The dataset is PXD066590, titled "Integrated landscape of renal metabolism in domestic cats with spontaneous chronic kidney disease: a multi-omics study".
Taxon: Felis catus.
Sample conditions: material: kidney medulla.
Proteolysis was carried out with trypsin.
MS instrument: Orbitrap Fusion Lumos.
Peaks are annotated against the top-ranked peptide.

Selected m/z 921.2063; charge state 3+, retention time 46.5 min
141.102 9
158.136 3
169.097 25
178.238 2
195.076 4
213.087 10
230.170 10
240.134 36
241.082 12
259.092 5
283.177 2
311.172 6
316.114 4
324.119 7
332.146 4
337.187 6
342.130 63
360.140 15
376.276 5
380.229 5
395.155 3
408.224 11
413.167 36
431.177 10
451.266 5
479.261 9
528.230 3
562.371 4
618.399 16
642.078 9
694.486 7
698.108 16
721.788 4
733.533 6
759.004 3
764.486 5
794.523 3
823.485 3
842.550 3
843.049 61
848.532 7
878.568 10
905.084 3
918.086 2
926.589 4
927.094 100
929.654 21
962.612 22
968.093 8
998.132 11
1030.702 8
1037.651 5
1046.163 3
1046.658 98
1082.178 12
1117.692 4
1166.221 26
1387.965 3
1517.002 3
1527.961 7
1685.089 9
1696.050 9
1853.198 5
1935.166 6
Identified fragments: y1+ at 376.276; y2+ at 733.533; y4+ at 929.654; y5+ at 1030.702; y6+ at 1387.965; y6++ at 694.486; y7+ at 1517.002; y7++ at 759.004; y8++ at 794.523; y9+ at 1685.089; y9++ at 843.049; y10++ at 878.568; y11++ at 927.094; y12++ at 962.612; y13++ at 998.132; y14++ at 1046.658; y15++ at 1082.178; y16++ at 1117.692; y17++ at 1166.221; b2+ at 259.092; b3+ at 360.140; b4+ at 431.177; b5+ at 528.230; y11-H2O++ at 918.086; y14-H2O++ at 1037.651; b2-H2O+ at 241.082; b3-H2O+ at 342.130; b4-H2O+ at 413.167; a3+ at 332.146; int(AP-CO) at 141.102; int(AP) at 169.097; int(APA) at 240.134; int(APAA) at 311.172; int(PAAP) at 337.187; int(PAAPA) at 408.224; int(PAAPAA) at 479.261; int(PAPAEK[TMT6plex]) at 823.485; cleaved tag at 230.170
Peptide call: [Acetyl]-SETAPAAPAAPAPAEK[TMT6plex]TPVK[TMT6plex]K[TMT6plex]
How sure: 99%
Other possibilities: n/a
Mass error: -0.8 ppm
Bond coverage: 18 of 20
From protein: H15 domain-containing protein (H1-4, A0ABI7XXE7)
Protein's organism: Felis catus
Neutral mass: 2760.597 Da
Order not fixed by the main ion series: S1-E2, P18-V19